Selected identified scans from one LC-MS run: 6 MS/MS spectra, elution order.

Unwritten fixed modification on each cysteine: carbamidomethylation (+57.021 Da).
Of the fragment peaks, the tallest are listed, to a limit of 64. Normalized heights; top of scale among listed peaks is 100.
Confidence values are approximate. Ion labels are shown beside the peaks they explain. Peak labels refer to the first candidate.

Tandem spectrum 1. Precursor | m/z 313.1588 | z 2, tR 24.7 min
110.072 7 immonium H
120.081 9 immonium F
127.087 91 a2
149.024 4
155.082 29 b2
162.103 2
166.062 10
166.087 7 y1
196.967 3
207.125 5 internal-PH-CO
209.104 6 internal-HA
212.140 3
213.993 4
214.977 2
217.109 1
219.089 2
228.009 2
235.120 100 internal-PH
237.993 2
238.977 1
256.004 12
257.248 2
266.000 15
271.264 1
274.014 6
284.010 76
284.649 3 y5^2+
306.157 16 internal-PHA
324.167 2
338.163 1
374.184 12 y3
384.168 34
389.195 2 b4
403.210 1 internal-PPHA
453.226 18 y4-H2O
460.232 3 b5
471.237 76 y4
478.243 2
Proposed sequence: GPPHAF
Estimated confidence: probable, 95%
Not ruled out: none
Formula: C30H40N8O7 | Bonds covered: 5 of 5 | Source protein: Transcriptional enhancer factor TEF-4 (TEAD2, Q15562) | Species: Homo sapiens

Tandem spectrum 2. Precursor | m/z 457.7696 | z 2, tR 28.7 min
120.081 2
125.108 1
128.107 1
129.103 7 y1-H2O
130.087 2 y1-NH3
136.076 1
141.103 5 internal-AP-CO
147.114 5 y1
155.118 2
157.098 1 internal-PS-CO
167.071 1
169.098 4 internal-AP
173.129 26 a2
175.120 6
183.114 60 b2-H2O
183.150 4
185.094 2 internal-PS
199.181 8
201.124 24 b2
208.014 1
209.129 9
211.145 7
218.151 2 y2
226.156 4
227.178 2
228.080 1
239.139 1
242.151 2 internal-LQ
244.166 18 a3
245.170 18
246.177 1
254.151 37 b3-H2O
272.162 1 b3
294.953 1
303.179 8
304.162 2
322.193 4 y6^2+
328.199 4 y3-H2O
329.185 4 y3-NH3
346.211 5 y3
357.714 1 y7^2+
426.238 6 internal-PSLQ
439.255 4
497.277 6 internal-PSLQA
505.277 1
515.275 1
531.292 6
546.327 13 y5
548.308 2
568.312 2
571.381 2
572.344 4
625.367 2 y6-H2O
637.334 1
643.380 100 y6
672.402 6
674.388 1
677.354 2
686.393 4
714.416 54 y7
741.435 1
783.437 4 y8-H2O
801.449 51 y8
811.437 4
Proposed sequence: ISAPSLQAK
Estimated confidence: secure, 99%
Not ruled out: none
Formula: C40H71N11O13 | Bonds covered: 7 of 8 | Source protein: Transcriptional enhancer factor TEF-4 (TEAD2, Q15562) | Species: Homo sapiens

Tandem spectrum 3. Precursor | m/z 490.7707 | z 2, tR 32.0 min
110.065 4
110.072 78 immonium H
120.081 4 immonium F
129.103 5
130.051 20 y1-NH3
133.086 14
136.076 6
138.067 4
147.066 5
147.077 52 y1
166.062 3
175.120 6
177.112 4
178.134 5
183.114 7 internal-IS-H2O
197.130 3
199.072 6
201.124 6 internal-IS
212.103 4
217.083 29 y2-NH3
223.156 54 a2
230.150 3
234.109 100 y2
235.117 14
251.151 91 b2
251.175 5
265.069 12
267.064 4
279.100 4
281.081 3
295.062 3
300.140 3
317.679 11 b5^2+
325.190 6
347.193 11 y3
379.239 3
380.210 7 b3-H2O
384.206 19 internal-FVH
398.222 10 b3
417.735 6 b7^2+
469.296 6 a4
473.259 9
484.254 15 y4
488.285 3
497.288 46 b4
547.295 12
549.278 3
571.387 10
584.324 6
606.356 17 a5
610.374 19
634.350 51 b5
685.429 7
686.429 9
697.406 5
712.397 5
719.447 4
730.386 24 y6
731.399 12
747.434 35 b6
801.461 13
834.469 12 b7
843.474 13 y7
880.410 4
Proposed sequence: HLFVHISQ
Estimated confidence: secure, 99%
Not ruled out: none
Formula: C46H69N13O11 | Bonds covered: 7 of 7 | Source protein: Transcriptional enhancer factor TEF-4 (TEAD2, Q15562) | Species: Homo sapiens

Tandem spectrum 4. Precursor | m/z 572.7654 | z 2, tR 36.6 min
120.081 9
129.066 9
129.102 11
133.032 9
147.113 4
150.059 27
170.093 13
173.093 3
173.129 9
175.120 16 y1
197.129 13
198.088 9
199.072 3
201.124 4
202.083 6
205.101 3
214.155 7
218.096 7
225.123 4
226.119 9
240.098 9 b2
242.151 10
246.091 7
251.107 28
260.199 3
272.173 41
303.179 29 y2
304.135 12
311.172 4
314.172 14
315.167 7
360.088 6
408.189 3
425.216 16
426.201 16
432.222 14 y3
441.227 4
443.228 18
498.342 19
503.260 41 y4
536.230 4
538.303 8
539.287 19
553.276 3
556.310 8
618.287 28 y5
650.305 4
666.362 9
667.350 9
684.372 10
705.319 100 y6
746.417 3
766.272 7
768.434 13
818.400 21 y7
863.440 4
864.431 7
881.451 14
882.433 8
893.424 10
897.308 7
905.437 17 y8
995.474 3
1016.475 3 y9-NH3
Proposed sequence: (pyro)-QQSISDAEQR
Estimated confidence: secure, 99%
Not ruled out: none
Formula: C45H73N15O20 | Bonds covered: 8 of 9 | Source protein: Keratin, type II cytoskeletal 1 (KRT1, P04264) | Species: Homo sapiens

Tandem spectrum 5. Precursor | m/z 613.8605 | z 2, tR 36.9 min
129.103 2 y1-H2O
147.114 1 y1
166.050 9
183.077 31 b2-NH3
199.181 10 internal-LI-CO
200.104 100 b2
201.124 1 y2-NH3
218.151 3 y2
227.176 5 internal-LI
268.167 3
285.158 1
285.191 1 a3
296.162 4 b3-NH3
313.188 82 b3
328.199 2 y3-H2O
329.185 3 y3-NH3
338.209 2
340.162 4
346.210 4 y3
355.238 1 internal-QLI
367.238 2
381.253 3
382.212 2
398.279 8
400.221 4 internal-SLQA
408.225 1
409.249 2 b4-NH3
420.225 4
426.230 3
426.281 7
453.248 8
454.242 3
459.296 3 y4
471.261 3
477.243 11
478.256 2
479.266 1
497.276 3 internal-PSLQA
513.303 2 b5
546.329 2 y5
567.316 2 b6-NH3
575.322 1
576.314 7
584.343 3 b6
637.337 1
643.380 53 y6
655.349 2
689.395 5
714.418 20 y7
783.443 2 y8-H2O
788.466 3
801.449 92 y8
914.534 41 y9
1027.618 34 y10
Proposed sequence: AQLISAPSLQAK
Estimated confidence: secure, 99%
Not ruled out: none
Formula: C54H95N15O17 | Bonds covered: 10 of 11 | Source protein: Transcriptional enhancer factor TEF-4 (TEAD2, Q15562) | Species: Homo sapiens

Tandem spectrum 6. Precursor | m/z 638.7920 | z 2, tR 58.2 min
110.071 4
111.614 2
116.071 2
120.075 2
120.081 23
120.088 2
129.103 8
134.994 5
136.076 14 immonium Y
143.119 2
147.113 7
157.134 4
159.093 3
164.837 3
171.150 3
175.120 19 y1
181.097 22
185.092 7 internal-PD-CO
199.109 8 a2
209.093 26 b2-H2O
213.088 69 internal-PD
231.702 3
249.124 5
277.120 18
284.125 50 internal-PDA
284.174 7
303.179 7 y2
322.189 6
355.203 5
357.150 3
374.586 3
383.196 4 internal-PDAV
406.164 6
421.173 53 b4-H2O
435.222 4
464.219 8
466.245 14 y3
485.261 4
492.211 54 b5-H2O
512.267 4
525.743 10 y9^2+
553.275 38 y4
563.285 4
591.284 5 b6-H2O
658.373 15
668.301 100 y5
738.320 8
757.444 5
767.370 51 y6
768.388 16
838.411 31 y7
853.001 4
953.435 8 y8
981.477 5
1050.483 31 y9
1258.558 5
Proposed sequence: EPPDAVDSYQR
Estimated confidence: probable, 90%
Not ruled out: none
Formula: C54H81N15O21 | Bonds covered: 9 of 10 | Source protein: Transcriptional enhancer factor TEF-4 (TEAD2, Q15562) | Species: Homo sapiens

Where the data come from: This sample is of Homo sapiens origin. The experiment used HCD for fragmentation.